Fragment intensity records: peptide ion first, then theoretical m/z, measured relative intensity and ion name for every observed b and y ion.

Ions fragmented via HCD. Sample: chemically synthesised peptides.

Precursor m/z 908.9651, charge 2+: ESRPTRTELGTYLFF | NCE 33
166.086 7 y1+
313.155 36 y2+
373.183 37 b3+
479.241 10 b8++
535.783 5 b9++
564.294 5 b10++
589.302 2 y4+
614.818 13 b11++
674.351 6 y11++
696.349 33 b12++
727.385 3 b6+
752.891 50 b13++
800.928 5 y13++
826.426 49 b14++
828.432 2 b7+
844.444 100 y14++
1246.647 2 y10+
1444.747 25 y12+

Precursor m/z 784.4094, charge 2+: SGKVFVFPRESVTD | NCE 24
235.092 13 y2+
273.156 46 b3+
372.224 100 b4+
519.293 41 b5+
574.317 2 b10++
617.833 6 b11++
618.361 50 b6+
667.367 25 b12++
706.337 4 y6+
712.383 16 y12++
717.891 27 b13++
740.893 4 y13++
765.429 28 b7+
803.389 51 y7+
862.482 2 b8+
950.458 61 y8+
1049.526 34 y9+
1196.595 68 y10+
1295.663 29 y11+
1333.726 5 b12+

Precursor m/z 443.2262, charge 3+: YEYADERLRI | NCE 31
132.102 8 y1+
279.198 9 y4++
288.203 3 y2+
293.113 17 b2+
343.719 79 y5++
401.233 8 y6++
401.287 5 y3+
436.751 16 y7++
518.283 100 y8++
582.804 70 y9++

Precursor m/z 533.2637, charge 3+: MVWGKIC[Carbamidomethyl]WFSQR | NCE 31
175.119 13 y1+
231.116 28 b2+
303.178 3 y2+
390.210 22 y3+
442.198 1 y6++
498.740 1 y7++
537.278 26 y4+
562.787 27 y8++
591.298 50 y9++
684.338 100 y10++
723.357 23 y5+
733.872 16 y11++
875.427 2 b7+
883.388 61 y6+
996.472 40 y7+
1124.567 3 y8+
1181.588 12 y9+